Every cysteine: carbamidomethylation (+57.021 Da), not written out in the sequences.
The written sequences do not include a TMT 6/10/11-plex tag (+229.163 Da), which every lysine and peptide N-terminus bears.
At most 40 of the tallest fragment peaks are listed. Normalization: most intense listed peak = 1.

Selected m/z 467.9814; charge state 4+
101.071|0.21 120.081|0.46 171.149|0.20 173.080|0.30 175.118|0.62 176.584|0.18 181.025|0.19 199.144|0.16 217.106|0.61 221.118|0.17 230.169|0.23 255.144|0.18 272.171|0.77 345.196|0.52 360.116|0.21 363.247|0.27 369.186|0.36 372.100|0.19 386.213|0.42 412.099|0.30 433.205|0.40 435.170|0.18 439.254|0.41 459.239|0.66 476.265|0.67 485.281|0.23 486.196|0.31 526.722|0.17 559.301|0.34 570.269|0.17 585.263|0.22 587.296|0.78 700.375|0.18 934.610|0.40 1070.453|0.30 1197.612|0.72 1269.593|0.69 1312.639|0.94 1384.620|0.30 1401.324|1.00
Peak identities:
| m/z | ion |
|---|---|
| 101.071 | immonium Q |
| 120.081 | immonium F |
| 171.149 | internal-VV-CO |
| 175.118 | y1+ |
| 199.144 | internal-VV |
| 230.169 | cleaved tag |
| 255.144 | y2-NH3+ |
| 272.171 | y2+ |
| 345.196 | b1+ |
| 369.186 | y3-NH3+ |
| 386.213 | y3+ |
| 459.239 | b2+ |
| 485.281 | y4+ |
| 486.196 | y8++ |
| 526.722 | y9-H2O++ |
| 559.301 | a3+ |
| 570.269 | b3-NH3+ |
| 585.263 | y10++ |
| 587.296 | b3+ |
| 700.375 | b4+ |
| 1070.453 | y9+ |
| 1269.593 | b9+ |
| 1384.620 | b10+ |
First choice: DNQLVVFADDVNPR, carrying a calcium ion in place of two protons (+37.947 Da) at an undetermined site, probability 90%
Protein's organism: Nematostella vectensis
Measured neutral mass: 1867.896 Da

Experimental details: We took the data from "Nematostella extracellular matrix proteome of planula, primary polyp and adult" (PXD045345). The sample material stems from Nematostella vectensis. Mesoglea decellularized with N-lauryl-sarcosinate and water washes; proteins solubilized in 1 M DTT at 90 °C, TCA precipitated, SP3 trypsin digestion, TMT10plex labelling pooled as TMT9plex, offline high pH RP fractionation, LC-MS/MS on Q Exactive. Conditions of this sample: material: decellularized mesoglea (extracellular matrix). The digestion used trypsin. Recorded on Q Exactive.